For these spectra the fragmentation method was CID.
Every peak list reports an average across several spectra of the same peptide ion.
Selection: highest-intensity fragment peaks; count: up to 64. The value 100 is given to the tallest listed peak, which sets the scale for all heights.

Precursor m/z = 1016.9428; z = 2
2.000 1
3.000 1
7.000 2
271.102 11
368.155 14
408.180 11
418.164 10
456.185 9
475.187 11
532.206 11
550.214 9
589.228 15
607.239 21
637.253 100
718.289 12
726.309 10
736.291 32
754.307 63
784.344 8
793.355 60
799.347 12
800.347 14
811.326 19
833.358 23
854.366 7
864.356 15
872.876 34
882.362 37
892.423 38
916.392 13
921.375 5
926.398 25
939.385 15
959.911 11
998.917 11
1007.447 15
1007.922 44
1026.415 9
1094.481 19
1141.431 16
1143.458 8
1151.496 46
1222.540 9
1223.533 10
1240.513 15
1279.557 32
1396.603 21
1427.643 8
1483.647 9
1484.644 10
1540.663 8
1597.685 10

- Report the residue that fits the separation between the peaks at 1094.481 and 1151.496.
  For a gap of 57.015, the match is glycine (G), with residue mass 57.021.

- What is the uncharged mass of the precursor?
  Take the m/z, subtract 1.00728, multiply what remains by 2, and you get 2031.871 Da.

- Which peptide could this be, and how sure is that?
  GGSSFGGGFGAGSDVRPGDWY - confident

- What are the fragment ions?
  368.155	y2
637.253	y5
793.355	y6
892.423	y7
1007.447	y8
1094.481	y9
1151.496	y10
1222.540	y11
1279.557	y12
1483.647	y14
1540.663	y15
1597.685	y16
799.347	y16^2
872.876	y17^2
916.392	y18^2
959.911	y19^2
550.214	b7
607.239	b8
754.307	b9
811.326	b10
882.362	b11
939.385	b12
1026.415	b13
1141.431	b14
1240.513	b15
1396.603	b16
833.358	b19^2
926.398	b20^2
271.102	b4-H2O
418.164	b5-H2O
475.187	b6-H2O
532.206	b7-H2O
589.228	b8-H2O
736.291	b9-H2O
864.356	b11-H2O
921.375	b12-H2O
726.309	a9
854.366	a11
1007.922	parent-H2O^2
456.185	internal-PGDW
1223.533	y11 13C
1484.644	y14 13C

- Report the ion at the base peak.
  The signal at m/z 637.253 corresponds to y5, namely the last 5 residues (PGDWY), charge 1+.